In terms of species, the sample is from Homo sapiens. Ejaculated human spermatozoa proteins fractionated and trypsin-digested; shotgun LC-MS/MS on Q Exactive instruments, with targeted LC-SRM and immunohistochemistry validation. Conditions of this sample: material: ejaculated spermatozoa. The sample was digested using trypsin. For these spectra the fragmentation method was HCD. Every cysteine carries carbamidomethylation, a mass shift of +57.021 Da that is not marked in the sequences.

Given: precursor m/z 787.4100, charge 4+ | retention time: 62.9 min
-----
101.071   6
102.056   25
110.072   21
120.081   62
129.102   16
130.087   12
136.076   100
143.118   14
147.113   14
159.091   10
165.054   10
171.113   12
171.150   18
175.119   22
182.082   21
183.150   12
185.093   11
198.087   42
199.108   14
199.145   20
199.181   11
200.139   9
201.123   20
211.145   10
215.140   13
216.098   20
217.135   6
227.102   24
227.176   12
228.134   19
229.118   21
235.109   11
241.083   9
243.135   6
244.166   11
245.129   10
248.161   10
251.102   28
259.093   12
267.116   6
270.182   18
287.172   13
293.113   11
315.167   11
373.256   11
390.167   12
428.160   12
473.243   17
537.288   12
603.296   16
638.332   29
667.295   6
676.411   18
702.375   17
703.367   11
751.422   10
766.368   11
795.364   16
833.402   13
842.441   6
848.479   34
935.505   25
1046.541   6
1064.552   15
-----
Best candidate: GSAVYAIFLHWPENGVLNLESPITTSTTK as its M+1 isotope
Confidence: 0.40
Other candidates: GSAVYAIFLHWPEN[Deamidated]GVLNLESPITTSTTK (0.40); GSAVYAIFLHWPENGVLN[Deamidated]LESPITTSTTK (0.10)
Protein: Tissue alpha-L-fucosidase (FUCA1, P04066); Location: 392-420; Neutral mass: 3145.611 Da (M+1 peak)
Interpreted peaks (best match): 102.056 is immonium E, 110.072 is immonium H, 120.081 is immonium F, 129.102 is y1-H2O, 130.087 is y1-NH3, 136.076 is immonium Y, 147.113 is y1, 159.091 is immonium W, 198.087 is b3-H2O, 216.098 is b3, 248.161 is y2, 270.182 is int GVL, 287.172 is a4, 315.167 is b4, 537.288 is y5, 638.332 is y6, 751.422 is y7, 848.479 is y8, 935.505 is y9, 1046.541 is y10-H2O, 1064.552 is y10